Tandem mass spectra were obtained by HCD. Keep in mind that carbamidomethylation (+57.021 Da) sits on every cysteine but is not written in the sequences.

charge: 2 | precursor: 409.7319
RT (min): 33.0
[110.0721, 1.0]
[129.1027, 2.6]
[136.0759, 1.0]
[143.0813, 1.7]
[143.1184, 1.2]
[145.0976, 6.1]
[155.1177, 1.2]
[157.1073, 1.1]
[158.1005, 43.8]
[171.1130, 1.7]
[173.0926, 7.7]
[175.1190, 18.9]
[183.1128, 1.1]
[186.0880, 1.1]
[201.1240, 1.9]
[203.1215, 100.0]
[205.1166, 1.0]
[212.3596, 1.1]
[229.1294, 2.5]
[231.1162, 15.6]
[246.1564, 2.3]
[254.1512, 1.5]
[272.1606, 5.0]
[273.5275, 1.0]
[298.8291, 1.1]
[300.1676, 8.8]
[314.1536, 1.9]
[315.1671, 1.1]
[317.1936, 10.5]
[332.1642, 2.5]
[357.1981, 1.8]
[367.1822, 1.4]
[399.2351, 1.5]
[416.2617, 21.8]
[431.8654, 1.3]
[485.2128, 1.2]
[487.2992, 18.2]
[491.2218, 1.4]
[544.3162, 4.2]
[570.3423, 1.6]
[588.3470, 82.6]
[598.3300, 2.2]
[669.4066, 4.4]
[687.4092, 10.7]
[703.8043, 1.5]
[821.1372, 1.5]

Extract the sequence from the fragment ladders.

The precursor sits at m/z 409.7319 with charge 2+, so the neutral mass is 817.449 Da.

y ladder from the C-terminus, baseline water + proton = 19.018:
y1 175.1190: +156.1012 = R
y2 246.1564: +71.0374 = A
y3 317.1936: +71.0372 = A
y4 416.2617: +99.0681 = V
y5 487.2992: +71.0375 = A
y6 588.3470: +101.0478 = T
y7 687.4092: +99.0622 = V
Remaining mass between the last y ion and MH+: 131.05 = M

Series: b; read from: N-terminus; start: a proton (1.007):
b2 231.1162: +230.1089 = tentatively E + T, or M + V, order unknown
b3 332.1642: +101.0480 = T

Peptide match MVTAVAAR; calc. mass 817.448 Da.

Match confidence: 99%
Interpreted peaks:
  143.08 int AA
  143.12 int AV-CO
  145.10 int TA-CO
  157.11 y1-H2O+
  171.11 int AV
  173.09 int TA
  175.12 y1+
  183.11 int VT-H2O
  201.12 int VT
  203.12 a2+
  229.13 y2-NH3+
  231.12 b2+
  246.16 y2+
  254.15 int VTA-H2O
  272.16 int VTA
  300.17 y3-NH3+
  314.15 b3-H2O+
  317.19 y3+
  332.16 b3+
  399.24 y4-NH3+
  416.26 y4+
  487.30 y5+
  570.34 y6-H2O+
  588.35 y6+
  669.41 y7-H2O+
  687.41 y7+